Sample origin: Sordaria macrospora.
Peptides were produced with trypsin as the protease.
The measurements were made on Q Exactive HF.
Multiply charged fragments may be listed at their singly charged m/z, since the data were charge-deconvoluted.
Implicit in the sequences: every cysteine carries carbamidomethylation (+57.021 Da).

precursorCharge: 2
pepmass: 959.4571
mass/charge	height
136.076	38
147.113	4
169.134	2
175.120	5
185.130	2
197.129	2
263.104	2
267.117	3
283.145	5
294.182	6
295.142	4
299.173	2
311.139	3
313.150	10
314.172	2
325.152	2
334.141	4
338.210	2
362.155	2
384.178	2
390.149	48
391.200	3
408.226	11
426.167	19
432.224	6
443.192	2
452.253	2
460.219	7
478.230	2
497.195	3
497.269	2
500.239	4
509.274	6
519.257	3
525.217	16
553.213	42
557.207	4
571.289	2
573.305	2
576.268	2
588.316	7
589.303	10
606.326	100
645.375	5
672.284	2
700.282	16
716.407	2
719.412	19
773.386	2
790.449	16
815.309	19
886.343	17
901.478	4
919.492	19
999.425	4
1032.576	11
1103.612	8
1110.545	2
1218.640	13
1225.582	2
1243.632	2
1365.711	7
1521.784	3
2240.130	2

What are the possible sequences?
[-17.0265]-QFMYFDALEALPTNFK, confident, 99%

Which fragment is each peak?
y1 (147.113) | y2 (294.182) | y3 (408.226) | y4 (509.274) | y5 (606.326) | y6 (719.412) | y7 (790.449) | y8 (919.492) | y9 (1032.576) | y10 (1103.612) | y11 (1218.640) | y12 (1365.711) | b3 (390.149) | b4 (553.213) | b5 (700.282) | b6 (815.309) | b7 (886.343) | b8 (999.425) | y3-NH3 (391.200) | y5-H2O (588.316) | y5-NH3 (589.303) | y8-H2O (901.478) | a3 (362.155) | a4 (525.217) | a5 (672.284) | AL internal (185.130) | FD internal (263.104) | YF-CO internal (283.145) | PTN-H2O internal (295.142) | YF internal (311.139) | PTN internal (313.150) | ALE internal (314.172) | FDA internal (334.141) | YFD internal (426.167) | PTNF internal (460.219) | MYFD internal (557.207) | Y immonium (136.076)

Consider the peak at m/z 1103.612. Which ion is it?
m/z 1103.612, ion y10, the last 10 residues (ALEALPTNFK), charge 1+.